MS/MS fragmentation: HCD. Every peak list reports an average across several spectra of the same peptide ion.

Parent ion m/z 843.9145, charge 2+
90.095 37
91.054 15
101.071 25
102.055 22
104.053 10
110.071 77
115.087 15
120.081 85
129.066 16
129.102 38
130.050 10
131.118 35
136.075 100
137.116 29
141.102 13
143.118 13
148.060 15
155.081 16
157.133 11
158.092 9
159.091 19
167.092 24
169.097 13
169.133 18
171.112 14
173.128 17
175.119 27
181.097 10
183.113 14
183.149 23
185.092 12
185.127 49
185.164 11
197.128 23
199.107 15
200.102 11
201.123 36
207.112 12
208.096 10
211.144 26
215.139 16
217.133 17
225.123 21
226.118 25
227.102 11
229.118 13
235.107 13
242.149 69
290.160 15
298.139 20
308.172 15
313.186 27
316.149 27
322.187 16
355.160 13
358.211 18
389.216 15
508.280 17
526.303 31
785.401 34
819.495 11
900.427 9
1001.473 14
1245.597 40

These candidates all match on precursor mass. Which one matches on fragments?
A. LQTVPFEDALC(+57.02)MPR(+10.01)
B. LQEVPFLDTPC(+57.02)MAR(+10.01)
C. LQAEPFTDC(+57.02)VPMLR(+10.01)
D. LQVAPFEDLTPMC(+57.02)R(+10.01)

The answer is C.

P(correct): 0.99
Ion assignments:
y1	185.127
y4	526.303
y6	785.401
y7	900.427
y8	1001.473
y10	1245.597
b2	242.149
b3	313.186
b2-NH3	225.123
int AEP	298.139
Q immonium	101.071
E immonium	102.055
M immonium	104.053
F immonium	120.081